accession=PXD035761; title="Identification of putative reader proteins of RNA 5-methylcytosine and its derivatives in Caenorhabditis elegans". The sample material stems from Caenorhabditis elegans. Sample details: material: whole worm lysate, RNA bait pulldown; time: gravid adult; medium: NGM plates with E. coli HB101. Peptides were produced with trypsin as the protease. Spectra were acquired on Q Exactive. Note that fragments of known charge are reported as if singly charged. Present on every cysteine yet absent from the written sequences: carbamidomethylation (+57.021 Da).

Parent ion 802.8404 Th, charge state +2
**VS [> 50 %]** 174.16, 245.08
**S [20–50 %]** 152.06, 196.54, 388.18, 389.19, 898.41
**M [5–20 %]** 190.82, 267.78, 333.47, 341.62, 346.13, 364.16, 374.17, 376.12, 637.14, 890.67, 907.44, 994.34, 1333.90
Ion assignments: 245.08 (b2); 364.16 (y3); 376.12 (b3); 388.18 (internal-SVNS); 898.41 (y8)
Suggested sequence: DEMMTVSVNSFCGK
Confidence: highly likely, 90%
Modified residues: only the fixed ones
Precursor error: -1.1 ppm
Observed mass: 1603.666 Da
Residues whose order the peaks leave open: D1-E2, M4-V6, S7-F11, C12-K14